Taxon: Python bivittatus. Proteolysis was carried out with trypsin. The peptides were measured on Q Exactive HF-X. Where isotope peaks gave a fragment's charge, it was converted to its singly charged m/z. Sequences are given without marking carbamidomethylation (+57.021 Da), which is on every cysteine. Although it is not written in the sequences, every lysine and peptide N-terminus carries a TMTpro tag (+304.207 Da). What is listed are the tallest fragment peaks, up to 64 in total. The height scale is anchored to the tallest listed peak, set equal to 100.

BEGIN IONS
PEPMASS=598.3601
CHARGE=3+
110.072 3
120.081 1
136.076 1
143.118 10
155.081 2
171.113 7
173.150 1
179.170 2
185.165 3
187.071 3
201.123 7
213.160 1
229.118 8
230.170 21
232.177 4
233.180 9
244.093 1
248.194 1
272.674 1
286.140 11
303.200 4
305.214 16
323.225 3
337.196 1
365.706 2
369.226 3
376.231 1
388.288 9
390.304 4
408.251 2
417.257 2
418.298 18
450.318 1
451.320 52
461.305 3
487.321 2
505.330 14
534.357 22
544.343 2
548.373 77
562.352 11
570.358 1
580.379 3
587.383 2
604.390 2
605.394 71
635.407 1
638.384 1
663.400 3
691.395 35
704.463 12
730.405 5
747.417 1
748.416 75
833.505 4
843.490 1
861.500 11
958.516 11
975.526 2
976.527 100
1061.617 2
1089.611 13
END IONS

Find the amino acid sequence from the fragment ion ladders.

The precursor ion at m/z 598.3601 carries charge 3+, so its neutral mass is 1792.058 Da.

y series, read from the C-terminus, starting from water plus a proton (19.018):
y1 451.320: +432.302 = K(+304.21)
y2 548.373: +97.053 = P
y3 605.394: +57.021 = G
y4 704.463: +99.069 = V
Taking the last y ion from MH+ leaves 1088.60 = residues left unassigned

Take a proton (1.007) as the start and read the b series from the N-terminus:
b1 418.298: +417.291 = L/I with the terminal +304.21
b2 505.330: +87.032 = S
b3 562.352: +57.022 = G
b4 691.395: +129.043 = E
b5 748.416: +57.021 = G
b6 861.500: +113.084 = L/I
b7 976.527: +115.027 = D
b8 1089.611: +113.084 = L/I

Matched peptide: LSGEGIDLVGPK. Calculated mass: 1792.059 Da. Caveat: nothing in these steps tells L from I.

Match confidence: firm
Interpreted peaks:
* 143.118 = GI-CO internal
* 155.081 = GP internal
* 171.113 = GI internal
* 185.165 = LV-CO internal
* 187.071 = GE internal
* 201.123 = ID-CO internal
* 213.160 = LV internal
* 229.118 = ID internal
* 244.093 = GEG internal
* 286.140 = GID internal
* 303.200 = y3^2
* 305.214 = tag ion
* 390.304 = a1
* 418.298 = b1
* 451.320 = y1
* 487.321 = b2-H2O
* 505.330 = b2
* 534.357 = a3
* 544.343 = b3-H2O
* 548.373 = y2
* 562.352 = b3
* 587.383 = y3-H2O
* 605.394 = y3
* 663.400 = a4
* 691.395 = b4
* 704.463 = y4
* 730.405 = b5-H2O
* 748.416 = b5
* 833.505 = a6
* 843.490 = b6-H2O
* 861.500 = b6
* 958.516 = b7-H2O
* 976.527 = b7
* 1061.617 = a8
* 1089.611 = b8